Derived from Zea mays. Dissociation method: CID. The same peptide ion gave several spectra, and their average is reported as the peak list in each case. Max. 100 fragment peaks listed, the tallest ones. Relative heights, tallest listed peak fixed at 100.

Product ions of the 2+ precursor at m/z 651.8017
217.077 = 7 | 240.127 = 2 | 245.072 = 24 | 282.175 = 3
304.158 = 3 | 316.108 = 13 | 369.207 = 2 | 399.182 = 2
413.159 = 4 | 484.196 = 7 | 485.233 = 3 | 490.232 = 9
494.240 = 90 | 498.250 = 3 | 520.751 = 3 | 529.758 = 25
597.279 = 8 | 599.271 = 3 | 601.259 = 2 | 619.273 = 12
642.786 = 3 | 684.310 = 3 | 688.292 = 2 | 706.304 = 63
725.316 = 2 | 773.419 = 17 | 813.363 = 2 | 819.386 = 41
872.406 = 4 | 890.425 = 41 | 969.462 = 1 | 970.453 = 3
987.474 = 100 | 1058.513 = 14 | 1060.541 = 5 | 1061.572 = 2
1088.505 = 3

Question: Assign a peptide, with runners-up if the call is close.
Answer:
1. DEAPALSEWER: secure, 99%

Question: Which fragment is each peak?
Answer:
  217.077 a2
  240.127 int. APA
  245.072 b2
  282.175 int. PAL
  304.158 y2
  316.108 b3
  369.207 int. PALS
  413.159 b4
  484.196 b5
  485.233 y8-H2O 2+
  490.232 y3
  494.240 y8 2+
  498.250 int. PALSE
  520.751 y9-H2O 2+
  529.758 y9 2+
  597.279 b6
  601.259 y4-H2O
  619.273 y4
  642.786 prec-H2O 2+
  684.310 b7
  688.292 y5-H2O
  706.304 y5
  819.386 y6
  872.406 y7-H2O
  890.425 y7
  969.462 y8-H2O
  970.453 y8-NH3
  987.474 y8
  1058.513 y9

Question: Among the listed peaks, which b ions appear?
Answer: b2, b3, b4, b5, b6 and b7.

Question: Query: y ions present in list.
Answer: y2, y3, y4, y5, y6, y7, y8 and y9.